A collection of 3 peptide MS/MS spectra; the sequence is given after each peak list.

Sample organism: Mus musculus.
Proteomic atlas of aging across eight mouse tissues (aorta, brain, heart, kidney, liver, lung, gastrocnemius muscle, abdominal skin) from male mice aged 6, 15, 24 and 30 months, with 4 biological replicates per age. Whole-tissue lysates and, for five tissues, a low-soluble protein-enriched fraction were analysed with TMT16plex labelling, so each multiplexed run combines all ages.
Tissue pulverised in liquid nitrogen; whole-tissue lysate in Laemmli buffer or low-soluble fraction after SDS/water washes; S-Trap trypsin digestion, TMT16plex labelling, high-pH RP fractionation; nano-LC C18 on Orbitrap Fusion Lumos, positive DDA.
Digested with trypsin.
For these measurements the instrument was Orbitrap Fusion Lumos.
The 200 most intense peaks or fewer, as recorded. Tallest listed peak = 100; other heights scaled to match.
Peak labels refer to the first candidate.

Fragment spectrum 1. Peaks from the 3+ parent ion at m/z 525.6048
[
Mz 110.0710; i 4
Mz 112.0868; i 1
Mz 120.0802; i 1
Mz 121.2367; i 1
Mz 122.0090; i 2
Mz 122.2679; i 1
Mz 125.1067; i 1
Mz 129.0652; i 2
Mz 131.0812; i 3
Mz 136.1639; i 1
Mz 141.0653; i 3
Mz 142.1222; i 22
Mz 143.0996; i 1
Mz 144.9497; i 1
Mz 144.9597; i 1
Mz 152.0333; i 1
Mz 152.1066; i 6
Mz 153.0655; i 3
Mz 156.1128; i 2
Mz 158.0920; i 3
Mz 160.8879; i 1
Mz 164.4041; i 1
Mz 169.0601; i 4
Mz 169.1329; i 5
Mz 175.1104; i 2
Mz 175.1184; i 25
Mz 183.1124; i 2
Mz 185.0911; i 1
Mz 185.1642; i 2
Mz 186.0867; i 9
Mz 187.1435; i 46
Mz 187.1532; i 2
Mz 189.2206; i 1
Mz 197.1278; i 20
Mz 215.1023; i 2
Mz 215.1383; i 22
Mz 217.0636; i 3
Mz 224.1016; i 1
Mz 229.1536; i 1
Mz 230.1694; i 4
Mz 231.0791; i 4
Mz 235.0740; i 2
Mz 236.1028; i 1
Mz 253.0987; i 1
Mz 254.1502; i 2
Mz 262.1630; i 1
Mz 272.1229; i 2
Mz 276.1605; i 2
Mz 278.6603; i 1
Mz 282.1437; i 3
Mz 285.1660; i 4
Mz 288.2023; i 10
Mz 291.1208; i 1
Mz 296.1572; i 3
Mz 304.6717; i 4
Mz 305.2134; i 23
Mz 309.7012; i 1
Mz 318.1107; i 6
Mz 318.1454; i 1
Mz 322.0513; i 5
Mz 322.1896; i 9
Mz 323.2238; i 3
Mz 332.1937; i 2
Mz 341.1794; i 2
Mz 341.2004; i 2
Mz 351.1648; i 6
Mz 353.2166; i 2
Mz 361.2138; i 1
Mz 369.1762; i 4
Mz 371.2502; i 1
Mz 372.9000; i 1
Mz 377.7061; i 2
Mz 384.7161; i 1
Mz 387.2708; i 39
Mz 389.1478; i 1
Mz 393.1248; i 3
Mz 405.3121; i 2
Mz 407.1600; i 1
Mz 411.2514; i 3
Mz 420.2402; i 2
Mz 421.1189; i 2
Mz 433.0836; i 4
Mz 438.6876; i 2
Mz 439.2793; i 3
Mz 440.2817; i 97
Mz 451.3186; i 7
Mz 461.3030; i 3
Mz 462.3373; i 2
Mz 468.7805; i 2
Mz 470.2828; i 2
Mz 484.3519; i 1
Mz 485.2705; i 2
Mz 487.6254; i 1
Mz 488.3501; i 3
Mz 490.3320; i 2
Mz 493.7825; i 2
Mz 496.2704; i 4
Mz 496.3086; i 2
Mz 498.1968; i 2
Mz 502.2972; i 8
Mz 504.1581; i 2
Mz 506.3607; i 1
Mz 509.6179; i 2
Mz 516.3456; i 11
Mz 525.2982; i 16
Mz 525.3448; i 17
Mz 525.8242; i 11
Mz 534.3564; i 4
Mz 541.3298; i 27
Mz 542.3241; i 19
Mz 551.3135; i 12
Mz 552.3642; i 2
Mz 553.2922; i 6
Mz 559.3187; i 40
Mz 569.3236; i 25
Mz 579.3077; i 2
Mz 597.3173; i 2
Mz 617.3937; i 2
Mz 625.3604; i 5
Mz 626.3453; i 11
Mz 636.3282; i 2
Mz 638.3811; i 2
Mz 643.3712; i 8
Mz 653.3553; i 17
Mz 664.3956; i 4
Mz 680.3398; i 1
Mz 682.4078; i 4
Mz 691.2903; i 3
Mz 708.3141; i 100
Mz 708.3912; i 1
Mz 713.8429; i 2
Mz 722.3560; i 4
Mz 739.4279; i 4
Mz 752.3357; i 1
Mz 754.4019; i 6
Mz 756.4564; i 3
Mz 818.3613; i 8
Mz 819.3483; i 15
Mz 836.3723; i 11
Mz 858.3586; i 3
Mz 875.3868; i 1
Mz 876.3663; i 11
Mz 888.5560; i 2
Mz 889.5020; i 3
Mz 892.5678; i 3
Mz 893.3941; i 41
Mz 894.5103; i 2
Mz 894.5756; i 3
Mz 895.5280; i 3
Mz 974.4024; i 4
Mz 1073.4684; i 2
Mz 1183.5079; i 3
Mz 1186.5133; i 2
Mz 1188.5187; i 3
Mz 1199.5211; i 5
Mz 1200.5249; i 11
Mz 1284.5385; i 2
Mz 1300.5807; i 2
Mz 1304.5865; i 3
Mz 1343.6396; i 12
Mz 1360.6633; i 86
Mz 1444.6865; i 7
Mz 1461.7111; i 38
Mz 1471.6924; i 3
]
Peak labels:
| m/z | ion |
|---|---|
| 175.1184 | y1 |
| 288.2023 | y2 |
| 387.2708 | y3 |
| 502.2972 | y4 |
| 559.3187 | y5 |
| 708.3141 | y6 |
| 836.3723 | y7 |
| 893.3941 | y8 |
| 682.4078 | b3 |
| 739.4279 | b4 |
| 158.0920 | y1-NH3 |
| 485.2705 | y4-NH3 |
| 691.2903 | y6-NH3 |
| 818.3613 | y7-H2O |
| 819.3483 | y7-NH3 |
| 875.3868 | y8-H2O |
| 876.3663 | y8-NH3 |
| 438.6876 | y8-NH3²⁺ |
| 664.3956 | b3-H2O |
| 272.1229 | int. GDV |
| 322.0513 | int. C[+45.9877]GD |
| 421.1189 | int. C[+45.9877]GDV |
| 112.0868 | immonium R-NH3 |
| 305.2134 | whole tag |
Ranked matches:
1) [+304.2071]-ITYGQC[+45.9877]GDVLR	probable, 90%
Measured neutral mass: 1573.793 Da

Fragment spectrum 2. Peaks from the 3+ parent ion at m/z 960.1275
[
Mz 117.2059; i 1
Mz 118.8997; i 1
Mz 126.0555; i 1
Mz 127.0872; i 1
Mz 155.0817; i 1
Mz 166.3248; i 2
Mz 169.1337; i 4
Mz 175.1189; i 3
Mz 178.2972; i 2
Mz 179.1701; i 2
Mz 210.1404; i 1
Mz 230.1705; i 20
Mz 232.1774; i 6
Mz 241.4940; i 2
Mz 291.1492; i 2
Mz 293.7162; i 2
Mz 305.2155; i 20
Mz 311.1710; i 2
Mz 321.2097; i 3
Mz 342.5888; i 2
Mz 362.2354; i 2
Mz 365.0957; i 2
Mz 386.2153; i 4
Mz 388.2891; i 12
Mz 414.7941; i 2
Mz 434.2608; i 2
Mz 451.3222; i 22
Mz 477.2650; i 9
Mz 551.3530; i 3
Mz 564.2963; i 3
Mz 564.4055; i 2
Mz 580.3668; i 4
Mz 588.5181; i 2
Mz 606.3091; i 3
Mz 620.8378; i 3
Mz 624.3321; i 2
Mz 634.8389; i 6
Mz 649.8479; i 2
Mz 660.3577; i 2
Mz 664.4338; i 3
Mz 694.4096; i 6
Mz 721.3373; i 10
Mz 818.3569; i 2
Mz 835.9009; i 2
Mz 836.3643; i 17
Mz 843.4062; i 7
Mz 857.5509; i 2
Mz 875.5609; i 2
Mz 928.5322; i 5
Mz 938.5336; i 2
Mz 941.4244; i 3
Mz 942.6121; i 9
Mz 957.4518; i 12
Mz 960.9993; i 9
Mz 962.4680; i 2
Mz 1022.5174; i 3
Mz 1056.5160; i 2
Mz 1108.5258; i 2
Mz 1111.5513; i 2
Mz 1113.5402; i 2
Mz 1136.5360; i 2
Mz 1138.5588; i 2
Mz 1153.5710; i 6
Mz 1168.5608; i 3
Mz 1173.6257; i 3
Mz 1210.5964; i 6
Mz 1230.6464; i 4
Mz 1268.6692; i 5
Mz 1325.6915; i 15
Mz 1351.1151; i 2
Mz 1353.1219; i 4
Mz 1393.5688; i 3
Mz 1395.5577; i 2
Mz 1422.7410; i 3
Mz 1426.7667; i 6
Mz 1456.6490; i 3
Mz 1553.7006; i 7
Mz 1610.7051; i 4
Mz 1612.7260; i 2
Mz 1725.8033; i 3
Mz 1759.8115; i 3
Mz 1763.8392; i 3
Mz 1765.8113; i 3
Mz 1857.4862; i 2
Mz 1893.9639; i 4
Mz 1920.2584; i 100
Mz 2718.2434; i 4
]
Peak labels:
| m/z | ion |
|---|---|
| 451.3222 | y1 |
| 580.3668 | y2 |
| 694.4096 | y3 |
| 843.4062 | y4 |
| 957.4518 | y5 |
| 1056.5160 | y6 |
| 1153.5710 | y7 |
| 1210.5964 | y8 |
| 1456.6490 | y10 |
| 1553.7006 | y11 |
| 362.2354 | b1 |
| 477.2650 | b2 |
| 606.3091 | b3 |
| 721.3373 | b4 |
| 836.3643 | b5 |
| 1268.6692 | b6 |
| 634.8389 | b6²⁺ |
| 1325.6915 | b7 |
| 1422.7410 | b8 |
| 1725.8033 | b11 |
| 818.3569 | b5-H2O |
| 311.1710 | int. PVN |
| 305.2155 | whole tag |
Ranked matches:
1) [+304.2071]-GDEDDK[+304.2071]GPPC[+45.9877]GPVNC[+45.9877]NEK[+304.2071]	probable, 90%
Measured neutral mass: 2877.361 Da

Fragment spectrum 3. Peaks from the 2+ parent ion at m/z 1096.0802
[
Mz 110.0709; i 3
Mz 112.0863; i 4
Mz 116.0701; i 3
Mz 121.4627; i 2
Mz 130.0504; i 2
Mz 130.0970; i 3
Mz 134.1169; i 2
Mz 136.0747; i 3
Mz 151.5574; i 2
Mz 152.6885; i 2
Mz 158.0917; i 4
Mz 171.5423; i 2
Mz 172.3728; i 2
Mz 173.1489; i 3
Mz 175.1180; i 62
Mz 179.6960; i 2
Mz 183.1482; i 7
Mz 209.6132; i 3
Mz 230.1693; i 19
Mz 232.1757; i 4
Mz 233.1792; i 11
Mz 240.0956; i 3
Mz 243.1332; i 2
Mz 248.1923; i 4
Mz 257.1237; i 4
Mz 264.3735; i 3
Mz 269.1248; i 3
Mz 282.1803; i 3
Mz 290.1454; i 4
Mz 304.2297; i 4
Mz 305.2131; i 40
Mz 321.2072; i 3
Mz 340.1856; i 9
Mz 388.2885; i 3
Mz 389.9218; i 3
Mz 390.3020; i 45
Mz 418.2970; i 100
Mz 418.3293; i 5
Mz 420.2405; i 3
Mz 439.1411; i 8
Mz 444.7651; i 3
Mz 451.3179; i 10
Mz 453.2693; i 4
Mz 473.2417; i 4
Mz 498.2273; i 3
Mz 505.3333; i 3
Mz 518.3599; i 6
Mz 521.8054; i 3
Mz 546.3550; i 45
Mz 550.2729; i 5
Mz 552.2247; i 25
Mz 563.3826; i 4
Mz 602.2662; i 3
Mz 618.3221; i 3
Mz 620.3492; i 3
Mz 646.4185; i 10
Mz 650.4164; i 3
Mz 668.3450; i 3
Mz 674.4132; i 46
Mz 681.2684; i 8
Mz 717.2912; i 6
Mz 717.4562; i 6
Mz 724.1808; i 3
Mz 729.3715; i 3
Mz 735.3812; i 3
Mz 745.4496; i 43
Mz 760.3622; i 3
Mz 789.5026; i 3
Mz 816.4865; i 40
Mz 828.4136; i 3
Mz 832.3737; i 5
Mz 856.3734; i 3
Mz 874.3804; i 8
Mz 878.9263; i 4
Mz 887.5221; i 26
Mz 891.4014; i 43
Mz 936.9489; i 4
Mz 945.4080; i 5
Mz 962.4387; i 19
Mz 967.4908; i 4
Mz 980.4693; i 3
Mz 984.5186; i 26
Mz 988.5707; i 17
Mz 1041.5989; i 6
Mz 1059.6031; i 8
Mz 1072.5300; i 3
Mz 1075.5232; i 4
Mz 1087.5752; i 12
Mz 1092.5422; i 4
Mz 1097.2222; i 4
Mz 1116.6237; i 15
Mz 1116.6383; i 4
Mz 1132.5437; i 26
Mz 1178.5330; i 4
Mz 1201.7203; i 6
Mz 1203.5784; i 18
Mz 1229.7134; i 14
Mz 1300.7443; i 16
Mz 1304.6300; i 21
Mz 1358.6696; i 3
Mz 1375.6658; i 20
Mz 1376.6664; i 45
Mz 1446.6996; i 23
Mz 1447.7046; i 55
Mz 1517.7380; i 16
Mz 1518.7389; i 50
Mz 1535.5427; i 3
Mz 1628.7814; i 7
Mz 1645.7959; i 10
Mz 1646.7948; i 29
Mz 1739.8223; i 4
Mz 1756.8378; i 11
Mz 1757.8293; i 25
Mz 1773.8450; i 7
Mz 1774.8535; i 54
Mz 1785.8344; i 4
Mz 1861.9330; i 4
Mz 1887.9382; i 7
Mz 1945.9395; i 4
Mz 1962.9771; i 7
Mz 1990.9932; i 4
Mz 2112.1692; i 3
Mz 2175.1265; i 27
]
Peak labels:
| m/z | ion |
|---|---|
| 175.1180 | y1 |
| 290.1454 | y2 |
| 439.1411 | y3 |
| 552.2247 | y4 |
| 681.2684 | y5 |
| 891.4014 | y7 |
| 962.4387 | y8 |
| 1075.5232 | y9 |
| 1132.5437 | y10 |
| 1203.5784 | y11 |
| 1304.6300 | y12 |
| 1375.6658 | y13 |
| 1446.6996 | y14 |
| 1517.7380 | y15 |
| 1645.7959 | y16 |
| 1773.8450 | y17 |
| 418.2970 | b1 |
| 546.3550 | b2 |
| 674.4132 | b3 |
| 745.4496 | b4 |
| 816.4865 | b5 |
| 887.5221 | b6 |
| 988.5707 | b7 |
| 1059.6031 | b8 |
| 1116.6383 | b9 |
| 1229.7134 | b10 |
| 1300.7443 | b11 |
| 158.0917 | y1-NH3 |
| 874.3804 | y7-NH3 |
| 945.4080 | y8-NH3 |
| 1628.7814 | y16-NH3 |
| 1756.8378 | y17-NH3 |
| 878.9263 | y17-NH3²⁺ |
| 1041.5989 | b8-H2O |
| 390.3020 | a1 |
| 518.3599 | a2 |
| 646.4185 | a3 |
| 717.4562 | a4 |
| 1201.7203 | a10 |
| 243.1332 | int. IE |
| 257.1237 | int. QQ |
| 282.1803 | int. LAP |
| 340.1856 | int. PIE |
| 453.2693 | int. PIEL |
| 602.2662 | int. PIELC[+45.9877] |
| 717.2912 | int. PIELC[+45.9877]D |
| 112.0863 | immonium R-NH3 |
| 305.2131 | whole tag |
Ranked matches:
1) [+304.2071]-IQQAAATAGLAPIELC[+45.9877]DR	probable, 90%
Measured neutral mass: 2190.146 Da